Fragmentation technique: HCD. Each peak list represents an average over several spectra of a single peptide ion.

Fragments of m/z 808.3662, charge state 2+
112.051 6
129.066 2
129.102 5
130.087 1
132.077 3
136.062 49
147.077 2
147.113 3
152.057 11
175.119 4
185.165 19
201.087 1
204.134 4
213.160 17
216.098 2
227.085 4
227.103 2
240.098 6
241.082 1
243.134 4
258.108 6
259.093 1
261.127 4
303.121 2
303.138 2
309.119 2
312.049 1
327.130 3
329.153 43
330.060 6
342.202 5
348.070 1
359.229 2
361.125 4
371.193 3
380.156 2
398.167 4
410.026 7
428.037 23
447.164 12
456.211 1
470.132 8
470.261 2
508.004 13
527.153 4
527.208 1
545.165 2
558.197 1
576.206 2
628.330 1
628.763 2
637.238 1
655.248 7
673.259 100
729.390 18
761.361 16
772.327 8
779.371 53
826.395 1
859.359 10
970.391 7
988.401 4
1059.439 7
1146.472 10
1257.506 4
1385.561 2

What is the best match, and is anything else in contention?
  VLEQSAESVPEY[Phospho]GK - 0.99

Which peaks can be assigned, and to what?
y1-H2O+: 129.10
y1-NH3+: 130.09
y1+: 147.11
a2+: 185.17
internal AE: 201.09
y2+: 204.13
b2+: 213.16
internal QS: 216.10
internal PE: 227.10
internal EQ-H2O: 240.10
internal LE: 243.13
internal EQ: 258.11
b3+: 342.20
internal LEQ: 371.19
y3+: 447.16
internal PEY[Phospho]: 470.13
b4+: 470.26
internal PEY[Phospho]G: 527.15
y4-H2O+: 558.20
y4+: 576.21
b6+: 628.33
y11-H2O++: 628.76
y5-H2O+: 655.25
y5+: 673.26
y6+: 772.33
b8-H2O+: 826.40
y7+: 859.36
y8-H2O+: 970.39
y8+: 988.40
y9+: 1059.44
y10+: 1146.47
y11-NH3+: 1257.51
y12-H2O+: 1385.56